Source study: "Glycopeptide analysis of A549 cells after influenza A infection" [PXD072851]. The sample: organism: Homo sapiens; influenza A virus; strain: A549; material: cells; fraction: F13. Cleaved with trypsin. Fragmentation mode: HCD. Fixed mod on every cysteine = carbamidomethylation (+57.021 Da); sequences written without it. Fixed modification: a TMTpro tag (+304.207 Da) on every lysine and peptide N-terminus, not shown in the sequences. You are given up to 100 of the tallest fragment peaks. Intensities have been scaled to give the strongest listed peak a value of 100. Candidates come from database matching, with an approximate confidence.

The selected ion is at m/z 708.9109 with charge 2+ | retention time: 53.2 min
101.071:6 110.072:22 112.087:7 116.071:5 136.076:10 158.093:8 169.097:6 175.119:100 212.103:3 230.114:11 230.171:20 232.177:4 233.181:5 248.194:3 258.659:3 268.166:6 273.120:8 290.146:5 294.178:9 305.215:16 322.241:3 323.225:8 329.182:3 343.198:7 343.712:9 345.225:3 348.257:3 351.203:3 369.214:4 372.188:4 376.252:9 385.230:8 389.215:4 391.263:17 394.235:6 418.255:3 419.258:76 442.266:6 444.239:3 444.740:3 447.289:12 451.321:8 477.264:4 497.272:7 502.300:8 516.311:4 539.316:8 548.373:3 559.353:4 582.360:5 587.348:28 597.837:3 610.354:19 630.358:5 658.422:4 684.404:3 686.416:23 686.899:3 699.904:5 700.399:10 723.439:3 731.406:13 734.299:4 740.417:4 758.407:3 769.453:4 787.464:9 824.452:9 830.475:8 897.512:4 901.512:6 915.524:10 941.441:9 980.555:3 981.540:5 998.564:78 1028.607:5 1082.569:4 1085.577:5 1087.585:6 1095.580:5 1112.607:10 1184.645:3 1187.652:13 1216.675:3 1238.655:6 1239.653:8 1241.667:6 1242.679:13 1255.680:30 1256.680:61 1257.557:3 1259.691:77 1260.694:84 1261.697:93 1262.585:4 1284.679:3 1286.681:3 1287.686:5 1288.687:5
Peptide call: NPAVTQLVDR
Confidence in the match: 99%
Mods: only the fixed ones
Molecular formula: C55[13C]7H106N16[15N]2O19
Calculated monoisotopic mass: 1415.8057 Da
Matched intensity: 44%
Bonds covered: 9 of 9
Protein: Carboxypeptidase D (CPD, O75976)
Residues: 1018-1027
Organism: Homo sapiens
Peaks accounted for:
175.119: y1
290.146: y2
389.215: y3
502.300: y4
630.358: y5
731.406: y6
830.475: y7
901.512: y8
998.564: y9
419.258: b1
516.311: b2
587.348: b3
686.416: b4
787.464: b5
915.524: b6
1028.607: b7
158.093: y1-NH3
273.120: y2-NH3
372.188: y3-NH3
980.555: y9-H2O
981.540: y9-NH3
769.453: b5-H2O
897.512: b6-H2O
391.263: a1
559.353: a3
658.422: a4
699.904: parent-H2O++
700.399: parent-NH3++
268.166: PAV internal
329.182: VTQ internal
343.198: TQL internal
369.214: PAVT internal
442.266: VTQL internal
497.272: PAVTQ internal
610.354: PAVTQL internal
101.071: imm(Q)
112.087: imm(R-NH3)
305.215: tag ion